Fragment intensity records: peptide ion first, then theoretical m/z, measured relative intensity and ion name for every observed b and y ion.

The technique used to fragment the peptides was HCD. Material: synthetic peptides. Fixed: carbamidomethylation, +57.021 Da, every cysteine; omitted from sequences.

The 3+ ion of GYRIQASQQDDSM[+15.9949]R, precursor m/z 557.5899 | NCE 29
175.119 ... 90 <y1+>
221.092 ... 20 <b2+>
309.672 ... 100 <b5++>
320.124 ... 20 <y5++>
322.154 ... 60 <y2+>
345.190 ... 310 <b6++>
377.193 ... 170 <b3+>
384.153 ... 100 <y6++>
388.706 ... 240 <b7++>
409.186 ... 290 <y3+>
448.182 ... 60 <y7++>
452.735 ... 150 <b8++>
490.277 ... 140 <b4+>
491.698 ... 40 <y8++>
516.765 ... 80 <b9++>
524.213 ... 430 <y4+>
527.217 ... 30 <y9++>
574.278 ... 20 <b10++>
618.336 ... 580 <b5+>
639.240 ... 1000 <y5+>
689.373 ... 670 <b6+>
725.839 ... 50 <y12++>
767.299 ... 830 <y6+>
776.405 ... 510 <b7+>
895.357 ... 170 <y7+>
904.464 ... 310 <b8+>
982.389 ... 60 <y8+>
1032.522 ... 20 <b9+>
1053.427 ... 40 <y9+>

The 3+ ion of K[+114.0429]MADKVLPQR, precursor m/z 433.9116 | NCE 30
175.119 ... 150 <y1+>
200.619 ... 130 <y3++>
257.161 ... 40 <y4++>
303.178 ... 40 <y2+>
370.742 ... 30 <y6++>
374.186 ... 30 <b2+>
394.210 ... 20 <b6++>
400.230 ... 1000 <y3+>
445.223 ... 40 <b3+>
450.752 ... 20 <b7++>
463.775 ... 100 <y8++>
513.314 ... 380 <y4+>
529.295 ... 130 <y9++>
560.250 ... 40 <b4+>
612.383 ... 180 <y5+>
688.345 ... 60 <b5+>
740.478 ... 40 <y6+>
787.413 ... 60 <b6+>
855.505 ... 30 <y7+>
926.542 ... 50 <y8+>
1057.582 ... 20 <y9+>

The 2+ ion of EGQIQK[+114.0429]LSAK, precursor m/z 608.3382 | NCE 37
147.113 ... 550 <y1+>
187.071 ... 60 <b2+>
218.150 ... 350 <y2+>
305.182 ... 900 <y3+>
315.130 ... 710 <b3+>
418.266 ... 750 <y4+>
428.214 ... 40 <b4+>
451.277 ... 50 <y7++>
660.404 ... 1000 <y5+>
788.462 ... 950 <y6+>
901.547 ... 750 <y7+>
1029.605 ... 50 <y8+>